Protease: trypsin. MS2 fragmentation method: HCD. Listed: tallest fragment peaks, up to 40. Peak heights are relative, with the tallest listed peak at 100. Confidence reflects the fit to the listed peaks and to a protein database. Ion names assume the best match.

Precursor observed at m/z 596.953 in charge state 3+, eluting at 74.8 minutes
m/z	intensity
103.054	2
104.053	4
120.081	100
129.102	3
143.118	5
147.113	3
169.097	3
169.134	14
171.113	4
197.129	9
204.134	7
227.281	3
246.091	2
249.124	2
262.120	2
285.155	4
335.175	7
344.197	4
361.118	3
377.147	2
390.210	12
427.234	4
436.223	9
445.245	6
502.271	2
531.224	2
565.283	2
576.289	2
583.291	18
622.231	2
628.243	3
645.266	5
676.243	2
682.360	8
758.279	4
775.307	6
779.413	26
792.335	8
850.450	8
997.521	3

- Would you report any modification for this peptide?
  Negative.

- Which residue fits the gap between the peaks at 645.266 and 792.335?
  gap=147.069; residue=phenylalanine (F); residue mass=147.068

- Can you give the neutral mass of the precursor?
  First m/z − 1.00728, then × 3: 1787.837 Da.

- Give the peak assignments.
  120.081 -> immonium F; 779.413 -> y_7; 583.291 -> y_5; 169.134 -> PV-CO internal; 390.210 -> y_7++; 436.223 -> y_4; 197.129 -> PV internal; 792.335 -> b_7; 850.450 -> y_8; 682.360 -> y_6; 204.134 -> y_2; 335.175 -> y_3; 445.245 -> PVFT internal; 775.307 -> b_7-NH3; 645.266 -> b_6; 143.118 -> a_2; 171.113 -> b_2; 285.155 -> b_3; 344.197 -> PVF internal; 104.053 -> immonium M; 361.118 -> NMD internal; 628.243 -> b_6-NH3; 997.521 -> y_9; 147.113 -> y_1; 129.102 -> y_1-H2O; 169.097 -> AP internal; 531.224 -> b_5; 565.283 -> y_5-H2O; 246.091 -> NM internal; 576.289 -> PVFTM internal; 377.147 -> DNF internal; 262.120 -> NF internal; 249.124 -> FT internal

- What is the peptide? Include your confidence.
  {"VANMDNFFAPVFTMGK": "99%"}

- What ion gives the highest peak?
  The ion observed at m/z 120.081 is immonium F. It represents the immonium ion of phenylalanine.

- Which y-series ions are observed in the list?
  y1, y2, y3, y4, y5, y6, y7, y8 and y9.

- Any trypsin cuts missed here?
  No missed sites.